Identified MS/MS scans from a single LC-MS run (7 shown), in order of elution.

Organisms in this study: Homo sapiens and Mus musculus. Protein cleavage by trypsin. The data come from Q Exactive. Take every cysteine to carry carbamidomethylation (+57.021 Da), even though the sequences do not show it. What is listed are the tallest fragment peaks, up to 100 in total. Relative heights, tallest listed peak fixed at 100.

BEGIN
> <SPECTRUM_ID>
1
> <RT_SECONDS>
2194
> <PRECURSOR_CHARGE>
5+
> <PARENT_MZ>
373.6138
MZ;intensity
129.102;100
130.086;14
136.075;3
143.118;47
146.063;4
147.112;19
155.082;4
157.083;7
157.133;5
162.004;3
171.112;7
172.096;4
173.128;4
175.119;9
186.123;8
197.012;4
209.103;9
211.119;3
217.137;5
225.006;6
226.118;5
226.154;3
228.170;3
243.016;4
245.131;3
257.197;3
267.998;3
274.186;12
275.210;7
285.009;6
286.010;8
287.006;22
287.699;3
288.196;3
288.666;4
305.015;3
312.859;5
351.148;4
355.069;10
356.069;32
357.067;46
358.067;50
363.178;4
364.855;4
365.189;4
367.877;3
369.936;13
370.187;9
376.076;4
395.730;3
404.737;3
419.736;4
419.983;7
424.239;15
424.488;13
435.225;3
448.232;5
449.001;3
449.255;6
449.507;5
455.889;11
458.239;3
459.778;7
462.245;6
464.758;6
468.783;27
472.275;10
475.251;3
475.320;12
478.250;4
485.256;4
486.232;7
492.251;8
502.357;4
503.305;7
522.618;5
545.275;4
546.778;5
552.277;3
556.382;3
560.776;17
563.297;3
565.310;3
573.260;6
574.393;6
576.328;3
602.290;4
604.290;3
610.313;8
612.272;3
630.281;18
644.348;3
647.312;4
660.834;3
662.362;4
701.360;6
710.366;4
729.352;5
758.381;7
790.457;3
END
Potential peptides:
- AVAREESGKPGAHVTVKK	very likely, 90%
Molecular formula: C80H138N26O25
Precursor neutral mass: 1863.033 Da
Identified fragments: y(1)-18 at 129.102; y(1)-17 at 130.086; a(2) at 143.118; y(1) at 147.112; b(2) at 171.112; y(2)-18 at 257.197; y(2) at 275.210; y(5)(2+) at 287.699; y(9)(3+) at 312.859; b(7)-18(2+) at 363.178; y(9)-18(2+) at 459.778; y(9)(2+) at 468.783; y(4) at 475.320; y(5)-18 at 556.382; y(16)(3+) at 565.310; y(5) at 574.393

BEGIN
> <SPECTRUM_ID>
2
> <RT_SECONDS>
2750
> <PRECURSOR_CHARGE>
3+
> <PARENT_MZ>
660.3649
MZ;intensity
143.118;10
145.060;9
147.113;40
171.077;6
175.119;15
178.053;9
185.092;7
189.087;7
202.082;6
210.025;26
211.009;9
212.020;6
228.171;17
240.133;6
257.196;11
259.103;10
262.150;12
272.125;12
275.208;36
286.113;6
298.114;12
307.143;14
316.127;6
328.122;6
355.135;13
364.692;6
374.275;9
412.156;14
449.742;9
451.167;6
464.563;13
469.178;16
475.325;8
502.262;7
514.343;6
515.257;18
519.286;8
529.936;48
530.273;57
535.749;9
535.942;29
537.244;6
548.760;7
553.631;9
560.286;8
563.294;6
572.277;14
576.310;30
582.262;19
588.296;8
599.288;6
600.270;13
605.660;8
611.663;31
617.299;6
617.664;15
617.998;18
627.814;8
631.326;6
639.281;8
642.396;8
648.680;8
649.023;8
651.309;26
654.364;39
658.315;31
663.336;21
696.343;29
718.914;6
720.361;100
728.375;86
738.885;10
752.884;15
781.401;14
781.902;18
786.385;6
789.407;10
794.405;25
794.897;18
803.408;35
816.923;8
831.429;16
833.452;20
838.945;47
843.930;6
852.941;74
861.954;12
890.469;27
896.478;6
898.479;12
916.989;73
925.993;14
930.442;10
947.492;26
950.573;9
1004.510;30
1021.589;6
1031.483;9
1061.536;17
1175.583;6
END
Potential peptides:
- AVSREDSQRPGAHLTVKK	near certain, 99%
Molecular formula: C83H143N29O27
Precursor neutral mass: 1978.073 Da
Identified fragments: a(2) at 143.118; y(1) at 147.113; b(3)-18 at 240.133; y(2)-18 at 257.196; y(2) at 275.208; y(3) at 374.275; y(4) at 475.325; b(9)(2+) at 515.257; b(12)(2+) at 627.814; precursor-18(3+) at 654.364; b(6) at 658.315; b(13)(2+) at 696.343; b(14)(2+) at 752.884; b(15)-18(2+) at 794.405; b(15)-17(2+) at 794.897; b(15)(2+) at 803.408; b(16)-18(2+) at 843.930; b(16)(2+) at 852.941; y(16)-17(2+) at 896.478; b(17)(2+) at 916.989; y(9) at 950.573

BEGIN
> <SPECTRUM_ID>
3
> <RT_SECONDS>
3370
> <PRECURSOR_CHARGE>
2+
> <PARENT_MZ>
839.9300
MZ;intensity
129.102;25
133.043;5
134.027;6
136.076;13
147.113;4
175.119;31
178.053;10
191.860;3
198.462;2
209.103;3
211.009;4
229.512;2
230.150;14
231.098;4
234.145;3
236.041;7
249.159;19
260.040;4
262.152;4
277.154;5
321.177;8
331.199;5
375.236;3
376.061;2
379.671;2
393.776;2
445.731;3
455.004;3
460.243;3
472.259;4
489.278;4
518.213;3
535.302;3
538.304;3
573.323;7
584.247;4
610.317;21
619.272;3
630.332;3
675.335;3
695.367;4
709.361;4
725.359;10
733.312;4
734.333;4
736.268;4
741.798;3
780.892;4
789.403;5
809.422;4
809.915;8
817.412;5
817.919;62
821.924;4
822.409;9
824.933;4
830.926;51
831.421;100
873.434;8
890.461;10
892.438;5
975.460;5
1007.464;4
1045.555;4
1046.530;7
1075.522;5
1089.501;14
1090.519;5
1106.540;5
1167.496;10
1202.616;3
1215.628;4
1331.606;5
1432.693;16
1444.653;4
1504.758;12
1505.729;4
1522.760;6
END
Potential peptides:
- TKTEISEMNRNISR	near certain, 99%
Molecular formula: C67H119N23O25S
Precursor neutral mass: 1677.845 Da
Identified fragments: y(1) at 175.119; b(2) at 230.150; internal TE at 231.098; y(2) at 262.152; b(3) at 331.199; y(3) at 375.236; y(7)(2+) at 445.731; b(4) at 460.243; y(4)-17 at 472.259; y(4) at 489.278; b(5) at 573.323; y(10)(2+) at 610.317; b(12)(2+) at 709.361; y(12)(2+) at 725.359; y(13)-17(2+) at 780.892; b(7) at 789.403; precursor-18(2+) at 830.926; precursor-17(2+) at 831.421; y(7)-17 at 873.434; y(7) at 890.461; y(9)-17 at 1089.501; y(9) at 1106.540; y(10)-17 at 1202.616; y(12)-17 at 1432.693; b(13) at 1504.758

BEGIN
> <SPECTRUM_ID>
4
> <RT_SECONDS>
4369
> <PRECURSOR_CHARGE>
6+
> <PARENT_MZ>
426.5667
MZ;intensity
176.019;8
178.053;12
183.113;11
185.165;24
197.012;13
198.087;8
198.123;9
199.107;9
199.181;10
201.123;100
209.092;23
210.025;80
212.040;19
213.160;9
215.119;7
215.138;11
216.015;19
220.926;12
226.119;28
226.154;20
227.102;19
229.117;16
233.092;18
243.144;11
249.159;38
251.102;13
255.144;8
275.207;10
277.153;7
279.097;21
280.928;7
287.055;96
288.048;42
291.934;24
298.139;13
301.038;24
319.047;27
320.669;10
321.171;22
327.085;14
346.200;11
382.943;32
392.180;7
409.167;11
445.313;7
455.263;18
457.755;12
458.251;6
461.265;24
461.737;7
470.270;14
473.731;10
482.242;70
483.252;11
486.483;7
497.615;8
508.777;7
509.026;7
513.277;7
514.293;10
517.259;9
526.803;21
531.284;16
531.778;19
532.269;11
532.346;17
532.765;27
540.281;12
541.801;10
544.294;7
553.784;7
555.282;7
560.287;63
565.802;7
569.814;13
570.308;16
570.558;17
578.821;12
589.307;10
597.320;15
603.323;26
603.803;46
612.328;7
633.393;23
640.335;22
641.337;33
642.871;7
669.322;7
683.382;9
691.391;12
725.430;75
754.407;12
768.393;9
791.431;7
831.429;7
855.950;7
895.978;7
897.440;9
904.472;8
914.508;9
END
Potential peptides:
- IYDLNKPEAEPKEISGHTSGIKK	near certain, 99%
Molecular formula: C113H184N30O37
Precursor neutral mass: 2553.357 Da
Identified fragments: a(2) at 249.159; y(2) at 275.207; b(2) at 277.153; b(3) at 392.180; y(4) at 445.313; y(9)(2+) at 457.755; y(13)(3+) at 461.265; y(10)(2+) at 514.293; y(5) at 532.346; y(11)-18(2+) at 569.814; y(11)-17(2+) at 570.308; y(11)(2+) at 578.821; y(17)(3+) at 603.323; y(6) at 633.393; y(12)(2+) at 642.871; y(13)(2+) at 691.391; y(15)(2+) at 791.431; y(16)(2+) at 855.950; y(17)-17(2+) at 895.978; y(17)(2+) at 904.472; y(9) at 914.508

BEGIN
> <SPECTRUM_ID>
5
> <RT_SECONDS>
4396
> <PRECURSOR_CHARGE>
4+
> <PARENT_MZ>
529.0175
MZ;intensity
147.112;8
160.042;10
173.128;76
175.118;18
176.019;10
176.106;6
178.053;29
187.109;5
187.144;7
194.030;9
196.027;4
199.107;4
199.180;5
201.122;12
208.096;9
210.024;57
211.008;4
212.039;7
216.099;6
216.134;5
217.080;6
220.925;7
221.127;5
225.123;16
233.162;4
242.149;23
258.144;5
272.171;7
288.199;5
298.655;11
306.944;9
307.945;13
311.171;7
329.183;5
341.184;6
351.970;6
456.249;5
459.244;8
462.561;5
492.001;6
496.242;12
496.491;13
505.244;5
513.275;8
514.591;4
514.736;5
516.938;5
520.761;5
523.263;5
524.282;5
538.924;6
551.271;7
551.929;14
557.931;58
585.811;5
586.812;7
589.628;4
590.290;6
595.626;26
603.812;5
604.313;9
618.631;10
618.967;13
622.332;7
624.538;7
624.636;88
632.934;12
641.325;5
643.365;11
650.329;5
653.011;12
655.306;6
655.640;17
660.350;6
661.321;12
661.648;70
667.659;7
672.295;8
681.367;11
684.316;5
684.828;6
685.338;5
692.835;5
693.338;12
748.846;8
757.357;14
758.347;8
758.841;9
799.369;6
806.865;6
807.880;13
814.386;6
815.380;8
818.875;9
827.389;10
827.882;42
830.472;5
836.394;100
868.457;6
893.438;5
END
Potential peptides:
- LQSIGTENTEENRRFYR	near certain, 99%
Molecular formula: C89H141N29O31
Precursor neutral mass: 2112.041 Da
Identified fragments: y(1) at 175.118; b(2)-17 at 225.123; b(2) at 242.149; internal SIG at 258.144; b(3)-18 at 311.171; b(3) at 329.183; y(6)(2+) at 456.249; y(11)(3+) at 505.244; y(12)(3+) at 538.924; y(13)(3+) at 557.931; y(14)(3+) at 595.626; y(15)(3+) at 624.636; y(10)(2+) at 692.835; y(11)-17(2+) at 748.846; y(11)(2+) at 757.357; y(12)-17(2+) at 799.369; y(12)(2+) at 807.880; y(13)-18(2+) at 827.389; y(13)-17(2+) at 827.882; y(13)(2+) at 836.394

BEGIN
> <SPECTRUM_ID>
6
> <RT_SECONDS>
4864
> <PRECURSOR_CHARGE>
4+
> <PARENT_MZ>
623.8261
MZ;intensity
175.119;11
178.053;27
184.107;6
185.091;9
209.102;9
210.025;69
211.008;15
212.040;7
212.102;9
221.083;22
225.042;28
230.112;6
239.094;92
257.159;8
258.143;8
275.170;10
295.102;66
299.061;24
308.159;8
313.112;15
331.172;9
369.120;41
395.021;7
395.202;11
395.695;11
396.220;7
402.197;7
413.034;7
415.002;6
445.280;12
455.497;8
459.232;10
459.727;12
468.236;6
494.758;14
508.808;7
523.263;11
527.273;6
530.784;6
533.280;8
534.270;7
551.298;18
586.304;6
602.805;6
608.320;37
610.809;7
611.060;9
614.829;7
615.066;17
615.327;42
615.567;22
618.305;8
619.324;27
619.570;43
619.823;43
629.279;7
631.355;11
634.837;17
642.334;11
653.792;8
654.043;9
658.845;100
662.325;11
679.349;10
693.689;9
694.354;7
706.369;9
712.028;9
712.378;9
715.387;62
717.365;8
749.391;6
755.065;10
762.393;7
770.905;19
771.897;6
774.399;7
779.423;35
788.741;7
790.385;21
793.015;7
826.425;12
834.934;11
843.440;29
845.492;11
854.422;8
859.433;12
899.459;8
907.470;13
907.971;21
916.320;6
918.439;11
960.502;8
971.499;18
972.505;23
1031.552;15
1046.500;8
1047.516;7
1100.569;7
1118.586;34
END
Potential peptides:
- QTIAHQQQQLTNLQMAAQRQR	near certain, 99%
Molecular formula: C102H174N38O33S
Precursor neutral mass: 2491.275 Da
Identified fragments: y(1) at 175.119; internal AH at 209.102; b(2)-18 at 212.102; b(2) at 230.112; b(6)-18(2+) at 331.172; b(7)-18(2+) at 395.202; b(7)-17(2+) at 395.695; b(4)-18 at 396.220; b(8)-18(2+) at 459.232; b(8)-17(2+) at 459.727; b(8)(2+) at 468.236; y(8)(2+) at 494.758; b(9)-18(2+) at 523.263; b(5)-18 at 533.280; b(5)-17 at 534.270; b(5) at 551.298; y(10)(2+) at 608.320; precursor-18(4+) at 619.324; precursor-17(4+) at 619.570; precursor-17(4+) iso1 at 619.823; y(11)(2+) at 658.845; b(6)-17 at 662.325; b(6) at 679.349; y(17)(3+) at 693.689; y(12)-18(2+) at 706.369; y(6)-17 at 712.378; y(12)(2+) at 715.387; y(18)(3+) at 717.365; y(19)(3+) at 755.065; y(13)-17(2+) at 770.905; y(13)(2+) at 779.423; y(20)(3+) at 788.741; b(7)-17 at 790.385; y(14)-17(2+) at 834.934; y(14)(2+) at 843.440; y(15)(2+) at 907.470; y(15)(2+) iso1 at 907.971; b(8)-17 at 918.439; y(16)(2+) at 971.499; b(9)-17 at 1046.500

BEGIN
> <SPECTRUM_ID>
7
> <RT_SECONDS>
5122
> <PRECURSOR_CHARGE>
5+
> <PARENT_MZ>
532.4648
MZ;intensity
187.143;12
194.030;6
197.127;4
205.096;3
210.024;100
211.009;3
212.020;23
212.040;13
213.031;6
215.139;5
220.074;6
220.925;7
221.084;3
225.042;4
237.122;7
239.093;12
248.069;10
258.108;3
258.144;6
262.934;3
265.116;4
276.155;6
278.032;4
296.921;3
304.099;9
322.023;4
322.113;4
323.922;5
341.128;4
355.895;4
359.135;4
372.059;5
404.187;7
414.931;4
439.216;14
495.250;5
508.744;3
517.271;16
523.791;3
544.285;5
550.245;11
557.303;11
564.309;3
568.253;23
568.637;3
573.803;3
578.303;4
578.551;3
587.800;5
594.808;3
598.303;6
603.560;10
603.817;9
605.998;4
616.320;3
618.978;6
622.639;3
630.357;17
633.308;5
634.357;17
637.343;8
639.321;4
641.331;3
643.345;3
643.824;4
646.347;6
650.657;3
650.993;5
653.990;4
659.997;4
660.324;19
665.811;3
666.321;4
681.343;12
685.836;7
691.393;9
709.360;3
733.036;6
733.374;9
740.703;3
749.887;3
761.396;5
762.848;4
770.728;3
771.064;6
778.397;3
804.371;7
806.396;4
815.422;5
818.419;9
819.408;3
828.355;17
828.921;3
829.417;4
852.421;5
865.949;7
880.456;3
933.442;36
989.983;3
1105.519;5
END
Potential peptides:
- SCTLARDPTTGKHKGYGFIEYEK	near certain, 99%
Molecular formula: C117H180N32O37S
Precursor neutral mass: 2657.288 Da
Identified fragments: a(2) at 220.074; b(2) at 248.069; y(2)-18 at 258.144; y(2) at 276.155; y(3) at 439.216; y(4)-18 at 550.245; y(4) at 568.253; y(16)(3+) at 618.978; b(18)(3+) at 659.997; y(5) at 681.343; y(11)(2+) at 685.836; y(18)(3+) at 709.360; y(19)(3+) at 733.036; y(19)(3+) iso1 at 733.374; b(20)(3+) at 740.703; y(12)(2+) at 749.887; y(20)(3+) at 770.728; y(20)(3+) iso1 at 771.064; y(13)(2+) at 778.397; b(7) at 804.371; y(14)(2+) at 828.921; y(14)(2+) iso1 at 829.417; y(9) at 1105.519